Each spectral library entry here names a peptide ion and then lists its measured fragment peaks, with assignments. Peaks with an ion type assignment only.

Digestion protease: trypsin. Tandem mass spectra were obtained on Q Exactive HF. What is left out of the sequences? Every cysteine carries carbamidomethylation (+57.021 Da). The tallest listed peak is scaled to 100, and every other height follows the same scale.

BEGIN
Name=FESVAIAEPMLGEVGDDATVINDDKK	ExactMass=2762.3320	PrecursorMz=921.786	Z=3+
1. [201.085,18] "internal-AE"
2. [201.123,45] "internal-TV"
3. [229.118,15] "internal-EV"
4. [249.123,85] "a(2)"
5. [256.163,18] "internal-AIA"
6. [258.145,43] "internal-SVA"
7. [275.207,27] "y(2)"
8. [277.118,100] "b(2)"
9. [298.142,25] "internal-AEP"
10. [300.153,18] "internal-LGE"
11. [342.183,33] "internal-PML"
12. [346.140,86] "b(3)-H2O"
13. [364.150,55] "b(3)"
14. [387.186,16] "internal-ESVA"
15. [445.203,21] "b(4)-H2O"
16. [516.243,19] "b(5)-H2O"
17. [528.249,35] "internal-PMLGE"
18. [619.304,61] "y(5)"
19. [732.387,57] "y(6)"
20. [958.967,66] "y(18) 2+"
21. [1003.545,28] "y(9)"
22. [1118.570,31] "y(10)"
23. [1290.612,74] "y(12)"
24. [1389.672,40] "y(13)"
25. [1575.748,59] "y(15)"
END
Match confidence: 99%